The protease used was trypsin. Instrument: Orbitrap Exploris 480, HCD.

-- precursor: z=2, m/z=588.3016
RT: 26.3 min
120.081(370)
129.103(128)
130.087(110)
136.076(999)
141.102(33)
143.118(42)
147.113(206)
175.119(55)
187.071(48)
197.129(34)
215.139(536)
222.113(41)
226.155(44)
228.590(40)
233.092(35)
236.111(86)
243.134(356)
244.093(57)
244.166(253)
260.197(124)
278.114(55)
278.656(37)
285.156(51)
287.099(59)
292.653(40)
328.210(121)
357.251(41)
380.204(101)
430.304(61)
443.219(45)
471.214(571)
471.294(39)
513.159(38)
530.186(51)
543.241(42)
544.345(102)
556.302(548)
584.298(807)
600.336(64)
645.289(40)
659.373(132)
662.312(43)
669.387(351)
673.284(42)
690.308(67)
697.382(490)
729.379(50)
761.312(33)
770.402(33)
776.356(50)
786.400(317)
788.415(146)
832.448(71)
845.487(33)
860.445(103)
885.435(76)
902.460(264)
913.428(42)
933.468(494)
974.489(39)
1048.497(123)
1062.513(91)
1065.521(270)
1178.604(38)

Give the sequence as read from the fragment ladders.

With a charge of 2+, the precursor at m/z 588.3016 amounts to 1174.589 Da as a neutral molecule.

The y ions, taken from the C-terminus, build up from water plus a proton (19.018):
y1 147.113: +128.095 = K
y2 244.166: +97.053 = P
y3 357.251: +113.085 = L/I
y4 471.294: +114.043 = N
y5 600.336: +129.042 = E
y6 729.379: +129.043 = E
y7 786.400: +57.021 = G
y8 933.468: +147.068 = F
y9 1062.513: +129.045 = E
Spacing between the final y ion and MH+: 113.08 = L/I

Spectrum assigned to LEFGEENLPK (calc. 1174.587 Da). Telling L from I takes more than these masses.

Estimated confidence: firm, 99%
Marked peaks: 147.113 y1 | 244.166 y2 | 357.251 y3 | 471.294 y4 | 600.336 y5 | 729.379 y6 | 786.400 y7 | 933.468 y8 | 1062.513 y9 | 243.134 b2 | 129.103 y1-H2O | 130.087 y1-NH3 | 226.155 y2-H2O | 215.139 a2 | 120.081 imm(F)
Looks chimeric with: RGPC(cam)IIYNEDNGIIK (3+), giving 260.197 y2 | 430.304 y4 | 471.214 b4 | 544.345 y5 | 584.298 b5 | 659.373 y6 | 697.382 b6 | 788.415 y7 | 860.445 b7 | 902.460 y8 | 974.489 b8 | 1065.521 y9 | 1178.604 y10